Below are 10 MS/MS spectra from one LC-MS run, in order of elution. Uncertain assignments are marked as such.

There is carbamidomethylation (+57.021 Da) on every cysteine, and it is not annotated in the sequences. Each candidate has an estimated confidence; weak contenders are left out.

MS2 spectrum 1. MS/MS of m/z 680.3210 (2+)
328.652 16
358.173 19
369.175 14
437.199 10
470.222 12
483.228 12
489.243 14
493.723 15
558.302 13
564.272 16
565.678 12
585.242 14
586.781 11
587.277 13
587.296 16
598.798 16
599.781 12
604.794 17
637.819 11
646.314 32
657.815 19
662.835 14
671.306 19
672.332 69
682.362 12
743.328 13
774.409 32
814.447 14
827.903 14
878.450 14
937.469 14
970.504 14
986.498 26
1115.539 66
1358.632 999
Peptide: WGPDEKEGDAVR as its M+1 isotope, 80%; else something unlisted, 20%
Annotated peaks: 586.781 is y11^2+, 646.314 is y6, 671.306 is prec-17^2+, 774.409 is y7, 1115.539 is y10, 1358.632 is prec

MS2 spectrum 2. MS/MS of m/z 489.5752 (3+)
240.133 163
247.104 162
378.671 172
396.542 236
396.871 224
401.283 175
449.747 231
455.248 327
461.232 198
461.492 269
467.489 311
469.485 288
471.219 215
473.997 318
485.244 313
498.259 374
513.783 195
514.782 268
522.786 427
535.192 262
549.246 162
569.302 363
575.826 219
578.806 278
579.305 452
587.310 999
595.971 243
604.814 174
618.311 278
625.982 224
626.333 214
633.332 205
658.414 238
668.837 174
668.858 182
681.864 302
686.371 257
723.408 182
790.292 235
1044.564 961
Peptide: EYEEQEKELIR as its M+1 isotope, 95%
Modifications: none
Matched intensity: 38%
Cleavages seen: 5 of 10
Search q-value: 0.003
Residues the ladder does not order: E4-E6, K7-E8, L9-R11
Annotated peaks: 401.283 is y3, 449.747 is y7-17^2+, 513.783 is y8-18^2+, 522.786 is y8^2+, 578.806 is y9-17^2+, 579.305 is y9-17^2+ iso1, 587.310 is y9^2+, 658.414 is y5, 668.837 is y10^2+, 790.292 is b6-18, 1044.564 is y8

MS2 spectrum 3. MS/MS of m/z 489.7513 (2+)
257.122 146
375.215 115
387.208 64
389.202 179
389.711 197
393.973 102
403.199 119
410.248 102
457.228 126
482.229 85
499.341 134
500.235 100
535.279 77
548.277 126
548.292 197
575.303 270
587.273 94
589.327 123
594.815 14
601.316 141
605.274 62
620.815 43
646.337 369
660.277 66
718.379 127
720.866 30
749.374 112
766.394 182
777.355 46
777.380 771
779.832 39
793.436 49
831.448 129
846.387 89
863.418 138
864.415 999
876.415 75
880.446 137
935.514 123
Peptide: LSMADIAEK as its M+1 isotope, 99%
Modifications: none
Matched intensity: 43%
Cleavages seen: 4 of 8
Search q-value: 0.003
Residues the ladder does not order: D5-K9
Annotated peaks: 403.199 is b4, 575.303 is y5, 646.337 is y6, 777.380 is y7, 846.387 is y8-18, 864.415 is y8

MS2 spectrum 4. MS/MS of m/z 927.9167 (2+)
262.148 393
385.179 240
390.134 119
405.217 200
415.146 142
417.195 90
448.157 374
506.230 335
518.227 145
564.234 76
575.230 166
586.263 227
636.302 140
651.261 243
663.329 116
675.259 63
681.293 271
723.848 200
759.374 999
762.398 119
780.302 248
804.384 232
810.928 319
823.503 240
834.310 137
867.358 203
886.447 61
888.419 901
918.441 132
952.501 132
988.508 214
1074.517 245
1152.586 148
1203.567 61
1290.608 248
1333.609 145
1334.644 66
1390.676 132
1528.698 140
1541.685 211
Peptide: EDYGVSESVEPDPAGFR as its M+1 isotope, 90%
Modifications: none
Matched intensity: 38%
Cleavages seen: 6 of 16
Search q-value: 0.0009
Residues the ladder does not order: E1-Y3, G4-V5, S8-V9, P11-R17
Annotated peaks: 390.134 is b3-18, 564.234 is b5, 651.261 is b6, 723.848 is y14^2+, 759.374 is y7, 780.302 is b7, 888.419 is y8, 1074.517 is y10, 1203.567 is y11, 1290.608 is y12

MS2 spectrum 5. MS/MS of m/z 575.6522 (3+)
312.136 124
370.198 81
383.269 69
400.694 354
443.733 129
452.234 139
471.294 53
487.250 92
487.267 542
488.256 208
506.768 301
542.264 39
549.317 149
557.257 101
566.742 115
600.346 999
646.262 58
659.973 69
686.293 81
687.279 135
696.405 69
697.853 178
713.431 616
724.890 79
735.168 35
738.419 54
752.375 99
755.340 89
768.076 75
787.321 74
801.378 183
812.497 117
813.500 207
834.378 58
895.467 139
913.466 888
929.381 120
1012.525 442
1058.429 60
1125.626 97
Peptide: IDKAADEGLVIIQSPR, 90%
Modifications: none
Matched intensity: 61%
Cleavages seen: 5 of 15
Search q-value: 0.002
Termini: one end was not made by the enzyme
Residues the ladder does not order: I1-G8, Q13-R16
Annotated peaks: 400.694 is b8^2+, 487.267 is y4, 506.768 is b10^2+, 600.346 is y5, 696.405 is y6-17, 713.431 is y6, 812.497 is y7, 895.467 is b9-18, 913.466 is b9, 1012.525 is b10, 1125.626 is b11

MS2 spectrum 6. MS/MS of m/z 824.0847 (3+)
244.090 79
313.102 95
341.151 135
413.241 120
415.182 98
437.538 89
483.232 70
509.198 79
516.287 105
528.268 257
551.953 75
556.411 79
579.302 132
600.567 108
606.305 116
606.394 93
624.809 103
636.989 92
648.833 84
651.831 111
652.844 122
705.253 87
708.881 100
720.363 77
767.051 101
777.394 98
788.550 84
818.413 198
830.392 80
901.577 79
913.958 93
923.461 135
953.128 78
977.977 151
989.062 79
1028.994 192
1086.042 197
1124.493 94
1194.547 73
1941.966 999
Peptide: GLEIDPN[Deamidated]NEALKSGLSDAQAAQAR as its M+1 isotope, 30%; else GLEIDPNN[Deamidated]EALKSGLSDAQAAQAR as its M+1 isotope, 25%; else something unlisted, 45%
Annotated peaks (best match): 413.241 is b4, 516.287 is y5, 528.268 is b5, 651.831 is y13^2+, 720.363 is b14^2+, 913.958 is y18-18^2+, 1028.994 is y20^2+, 1941.966 is y19

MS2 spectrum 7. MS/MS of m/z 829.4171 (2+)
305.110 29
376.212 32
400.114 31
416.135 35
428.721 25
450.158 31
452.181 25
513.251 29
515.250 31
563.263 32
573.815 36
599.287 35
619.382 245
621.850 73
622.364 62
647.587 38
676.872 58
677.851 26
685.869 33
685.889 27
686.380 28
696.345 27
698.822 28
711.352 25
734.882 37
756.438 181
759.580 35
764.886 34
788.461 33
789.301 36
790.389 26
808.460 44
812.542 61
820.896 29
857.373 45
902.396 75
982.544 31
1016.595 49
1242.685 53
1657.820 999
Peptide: N[Deamidated]GDQPEFIHPYIVK, 40%; else N[Deamidated]GDQPEFIHPYLVK, 40%; else something unlisted, 20%
Annotated peaks (best match): 416.135 is b4, 619.382 is y5, 621.850 is y10^2+, 676.872 is y11-18^2+, 685.869 is y11^2+, 734.882 is y12-17^2+, 756.438 is y6, 789.301 is b7, 820.896 is prec-17^2+, 902.396 is b8, 1016.595 is y8, 1242.685 is y10, 1657.820 is prec

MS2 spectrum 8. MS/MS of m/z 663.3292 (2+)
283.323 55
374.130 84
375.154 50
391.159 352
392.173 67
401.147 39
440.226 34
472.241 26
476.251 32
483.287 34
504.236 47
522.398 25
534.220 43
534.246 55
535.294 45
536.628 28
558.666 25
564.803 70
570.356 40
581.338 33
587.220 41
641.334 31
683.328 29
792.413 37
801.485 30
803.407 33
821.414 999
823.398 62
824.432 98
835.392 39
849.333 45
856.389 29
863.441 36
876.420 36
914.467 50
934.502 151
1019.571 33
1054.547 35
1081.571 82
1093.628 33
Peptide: NEFIPSDFSIR as its M+1 isotope, 60%; else something unlisted, 40%
Annotated peaks: 374.130 is b3-17, 391.159 is b3, 476.251 is a4, 504.236 is b4, 534.220 is PSDFS internal, 803.407 is y7-18, 821.414 is y7, 934.502 is y8, 1081.571 is y9

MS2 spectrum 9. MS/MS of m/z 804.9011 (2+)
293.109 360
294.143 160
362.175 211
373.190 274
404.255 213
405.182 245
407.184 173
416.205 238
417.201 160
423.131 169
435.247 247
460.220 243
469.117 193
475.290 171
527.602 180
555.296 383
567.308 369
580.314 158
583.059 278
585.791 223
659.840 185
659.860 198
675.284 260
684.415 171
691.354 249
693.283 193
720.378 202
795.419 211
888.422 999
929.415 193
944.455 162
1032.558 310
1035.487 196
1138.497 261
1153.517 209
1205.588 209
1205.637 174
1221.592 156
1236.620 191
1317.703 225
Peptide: MIQSLFPQDPEFR as its M+1 isotope, 75%; else something unlisted, 25%
Annotated peaks: 373.190 is b3, 460.220 is b4, 555.296 is b5-18, 720.378 is b6, 888.422 is y7, 1035.487 is y8

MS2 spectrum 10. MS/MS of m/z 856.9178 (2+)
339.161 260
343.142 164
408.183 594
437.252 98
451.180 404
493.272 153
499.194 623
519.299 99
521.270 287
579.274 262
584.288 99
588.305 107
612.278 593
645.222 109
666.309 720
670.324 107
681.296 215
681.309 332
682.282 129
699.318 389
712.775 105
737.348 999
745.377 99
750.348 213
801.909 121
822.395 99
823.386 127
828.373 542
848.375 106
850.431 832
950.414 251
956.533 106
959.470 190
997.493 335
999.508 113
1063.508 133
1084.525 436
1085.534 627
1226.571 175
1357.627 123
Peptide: ELIEYLEASDPEFR as its M+2 isotope, 75%; else something unlisted, 25%
Annotated peaks: 750.348 is y6, 950.414 is y8, 1063.508 is y9, 1226.571 is y10

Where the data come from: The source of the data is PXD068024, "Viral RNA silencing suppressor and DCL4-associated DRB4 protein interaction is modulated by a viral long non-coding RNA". The sample was taken from Nicotiana benthamiana. The study searches for host protein partners of the beet necrotic yellow vein virus silencing suppressor p14 in Nicotiana benthamiana leaves. Partners were captured by anti-Flag immunoprecipitation of transiently expressed Flag-p14 (against untagged p14) and by TurboID proximity labelling of TurboID-EYFP-p14 (against TurboID-EYFP), three biological replicates per construct, followed by LC-MS/MS. The sample: material: leaf; treatment: TurboID-EYFP-p14 (bait); extract: streptavidin enrichment of biotinylated proteins; dose: 200 µM biotin; time: 40 h post-infiltration plus 6 h biotin; method: timsTOF Pro 2, DDA. Protease used: trypsin.